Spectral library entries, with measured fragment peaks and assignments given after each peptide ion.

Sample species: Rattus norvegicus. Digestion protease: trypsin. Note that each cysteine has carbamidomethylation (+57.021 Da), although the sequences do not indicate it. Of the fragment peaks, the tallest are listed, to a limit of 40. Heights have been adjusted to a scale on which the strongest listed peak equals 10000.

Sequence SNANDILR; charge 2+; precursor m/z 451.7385
102.055  1186
110.072  2754
112.087  973 <imm. R-NH3>
115.051  5596
116.071  1090
122.071  1198
129.102  2742
130.050  988
130.086  958
136.076  1153
141.066  1813
147.113  1359
148.060  1287
157.061  5728
158.092  1931 <y1-NH3>
167.045  934
174.087  1512 <a2>
175.119  10000 <y1>
185.056  4031 <b2-NH3>
186.087  1425 <internal-NA>
201.123  1099
202.082  9038 <b2>
228.098  1879
230.077  1158 <internal-ND>
238.082  1074
256.093  922 <b3-NH3>
271.176  2478 <y2-NH3>
288.203  4885 <y2>
301.115  1865 <internal-AND>
325.114  2482
338.882  4175
356.893  2874
374.904  2355
401.287  5835 <y3>
516.315  4038 <y4>
613.329  917 <y5-NH3>
630.358  3245 <y5>
701.394  7344 <y6>
781.383  1353
826.402  1057
Probability: 0.99

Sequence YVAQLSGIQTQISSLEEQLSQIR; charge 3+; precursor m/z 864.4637
101.071  6060 <imm. Q>
102.055  1392 <imm. E>
110.072  2064
120.081  3857
129.066  1359
129.102  2417
136.076  10000 <imm. Y>
158.092  1427 <y1-NH3>
173.128  2712 <internal-LS-CO>
175.119  7114 <y1>
197.128  1495
200.103  2214 <internal-AQ>
201.124  3171 <internal-LS>
212.103  2888 <internal-QT-H2O>
213.087  1450
216.098  1337 <internal-SQ>
230.113  2693 <internal-QT>
235.144  7280 <a2>
242.150  1466 <internal-QL>
263.139  5229 <b2>
270.145  1345
288.203  4019 <y2>
299.171  1418 <internal-VAQ>
334.176  1301 <b3>
369.140  1324
416.262  2417 <y3>
462.236  1794 <b4>
503.293  6514 <y4>
589.273  1376
616.378  3313 <y5>
719.371  1315 <b7>
744.437  2312 <y6>
832.453  2053 <b8>
873.477  3848 <y7>
1002.522  5293 <y8>
1116.601  1418
1202.636  1572 <y10>
1203.646  1816 <y10 M+1>
1289.670  5093 <y11>
1402.745  1481 <y12>
Probability: 0.99